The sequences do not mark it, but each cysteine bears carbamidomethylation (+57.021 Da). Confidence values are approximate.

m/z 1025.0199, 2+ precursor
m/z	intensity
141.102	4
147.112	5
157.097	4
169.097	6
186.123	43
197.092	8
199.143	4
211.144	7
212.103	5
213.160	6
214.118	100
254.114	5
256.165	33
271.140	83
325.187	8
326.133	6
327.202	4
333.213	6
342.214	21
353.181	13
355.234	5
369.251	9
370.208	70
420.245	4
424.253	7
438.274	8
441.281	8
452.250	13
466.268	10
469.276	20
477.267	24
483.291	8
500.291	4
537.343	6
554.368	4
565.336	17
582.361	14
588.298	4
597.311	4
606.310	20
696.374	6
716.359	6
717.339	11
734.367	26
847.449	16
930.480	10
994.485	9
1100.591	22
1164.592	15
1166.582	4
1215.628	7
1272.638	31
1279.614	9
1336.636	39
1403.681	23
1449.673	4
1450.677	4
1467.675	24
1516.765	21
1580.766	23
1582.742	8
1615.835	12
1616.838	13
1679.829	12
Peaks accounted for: 147.11 y1 | 333.21 y3 | 420.25 y4 | 477.27 y5 | 606.31 y6 | 734.37 y7 | 847.45 y8 | 994.49 y9 | 1164.59 y11 | 1279.61 y12 | 1336.64 y13 | 1467.68 y14 | 1580.77 y15 | 1679.83 y16 | 214.12 b2 | 271.14 b3 | 370.21 b4 | 469.28 b5 | 582.36 b6 | 588.30 y6-H2O | 716.36 y7-H2O | 717.34 y7-NH3 | 1100.59 y11-CH4SO | 1215.63 y12-CH4SO | 1272.64 y13-CH4SO | 1403.68 y14-CH4SO | 1449.67 y14-H2O | 1516.77 y15-CH4SO | 1615.84 y16-CH4SO | 197.09 b2-NH3 | 254.11 b3-NH3 | 353.18 b4-NH3 | 452.25 b5-NH3 | 565.34 b6-NH3 | 696.37 b7-NH3 | 186.12 a2 | 342.21 a4 | 441.28 a5 | 554.37 a6 | 157.10 VG internal | 199.14 VV internal | 213.16 VL internal | 256.17 VGV internal | 355.23 VGVV internal | 369.25 GVVL internal | 1450.68 y14-H2O isotope | 1616.84 y16-CH4SO isotope
Sequences that fit:
1) NVGVVLMGDGLM[Oxidation]IQEGSSVK, very high, 99%
Modified residues: oxidation on M12
Matched intensity: 89%
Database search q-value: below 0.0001
Neutral mass: 2048.025 Da

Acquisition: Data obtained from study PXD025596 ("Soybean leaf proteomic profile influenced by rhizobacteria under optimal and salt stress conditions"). The origin of the sample is Glycine max. The sample: material: leaf; setting: growth chamber, vermiculite; time: 28 days after planting. The peptides result from digestion with trypsin. Instrument for these spectra: Q Exactive HF.